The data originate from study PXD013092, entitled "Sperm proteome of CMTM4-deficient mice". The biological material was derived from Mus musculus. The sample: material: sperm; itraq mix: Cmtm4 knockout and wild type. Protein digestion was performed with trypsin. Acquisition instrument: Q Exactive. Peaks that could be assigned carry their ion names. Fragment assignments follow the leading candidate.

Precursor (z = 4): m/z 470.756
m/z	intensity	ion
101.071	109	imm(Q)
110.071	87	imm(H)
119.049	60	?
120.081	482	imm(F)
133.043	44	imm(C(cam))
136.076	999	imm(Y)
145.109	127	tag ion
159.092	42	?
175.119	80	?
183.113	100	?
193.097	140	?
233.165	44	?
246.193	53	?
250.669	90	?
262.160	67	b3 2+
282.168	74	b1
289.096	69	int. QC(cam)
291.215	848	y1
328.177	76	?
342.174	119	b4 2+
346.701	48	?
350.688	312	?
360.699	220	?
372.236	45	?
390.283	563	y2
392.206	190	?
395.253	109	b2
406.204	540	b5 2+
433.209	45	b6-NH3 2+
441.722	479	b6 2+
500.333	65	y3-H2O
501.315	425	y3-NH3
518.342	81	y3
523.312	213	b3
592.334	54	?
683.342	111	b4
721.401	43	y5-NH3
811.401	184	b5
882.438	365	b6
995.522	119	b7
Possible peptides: {"(itraq4)-HLQC(cam)QALFGYQVK(itraq4)": 0.99}
Modifications: an iTRAQ 4-plex tag on the N-terminus, carbamidomethylation on C4 and an iTRAQ 4-plex tag on K13
Calculated mass: 1879.0018 Da
Cleavages seen: 10 of 12
Residues the ladder does not order: F8-Y10